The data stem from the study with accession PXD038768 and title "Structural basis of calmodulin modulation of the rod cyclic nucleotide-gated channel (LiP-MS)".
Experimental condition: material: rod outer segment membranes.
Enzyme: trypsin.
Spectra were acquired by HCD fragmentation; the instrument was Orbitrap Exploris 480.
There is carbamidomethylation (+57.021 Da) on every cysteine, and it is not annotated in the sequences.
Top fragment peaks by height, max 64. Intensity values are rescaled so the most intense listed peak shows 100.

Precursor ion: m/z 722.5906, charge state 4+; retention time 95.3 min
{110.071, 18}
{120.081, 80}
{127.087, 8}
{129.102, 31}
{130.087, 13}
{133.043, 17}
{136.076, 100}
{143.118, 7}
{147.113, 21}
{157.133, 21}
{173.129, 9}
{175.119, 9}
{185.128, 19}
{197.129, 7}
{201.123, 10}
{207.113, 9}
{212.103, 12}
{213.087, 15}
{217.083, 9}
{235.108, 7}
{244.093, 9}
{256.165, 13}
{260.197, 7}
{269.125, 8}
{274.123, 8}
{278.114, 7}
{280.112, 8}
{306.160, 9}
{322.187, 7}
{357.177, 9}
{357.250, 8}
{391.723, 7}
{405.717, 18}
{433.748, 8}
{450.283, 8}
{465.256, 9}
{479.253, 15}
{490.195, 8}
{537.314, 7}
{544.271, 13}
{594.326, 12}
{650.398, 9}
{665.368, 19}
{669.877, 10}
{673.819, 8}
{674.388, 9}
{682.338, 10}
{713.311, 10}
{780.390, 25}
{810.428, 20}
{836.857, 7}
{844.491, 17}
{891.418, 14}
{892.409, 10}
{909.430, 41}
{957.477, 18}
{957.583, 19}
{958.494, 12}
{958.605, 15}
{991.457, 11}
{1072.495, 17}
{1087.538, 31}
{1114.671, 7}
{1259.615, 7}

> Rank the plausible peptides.
KAHLSICFPDYNGPNTYEDAGNYIK
Probability correct: 0.99

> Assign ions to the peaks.
H immonium at 110.071, F immonium at 120.081, y1-H2O at 129.102, y1-NH3 at 130.087, C(cam) immonium at 133.043, Y immonium at 136.076, y1 at 147.113, LS-CO internal at 173.129, LS internal at 201.123, PN internal at 212.103, PD internal at 213.087, DAG internal at 244.093, y2 at 260.197, NGP internal at 269.125, IC internal at 274.123, YN internal at 278.114, AHL internal at 322.187, b7++ at 405.717, b4 at 450.283, b8++ at 479.253, PDYN internal at 490.195, b5 at 537.314, y5 at 594.326, b6 at 650.398, y6 at 665.368, y7 at 780.390, b7 at 810.428, y8-H2O at 891.418, y8-NH3 at 892.409, y8 at 909.430, y9 at 1072.495

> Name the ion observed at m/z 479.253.
Peak m/z 479.253 -> b8++: the first 8 residues (KAHLSICF), charge 2+.

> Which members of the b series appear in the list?
b4, b5, b6, b7 and b8.

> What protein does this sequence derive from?
Guanine nucleotide-binding protein G(t) subunit alpha-1 (GNAT1, P04695), residues 276 to 300.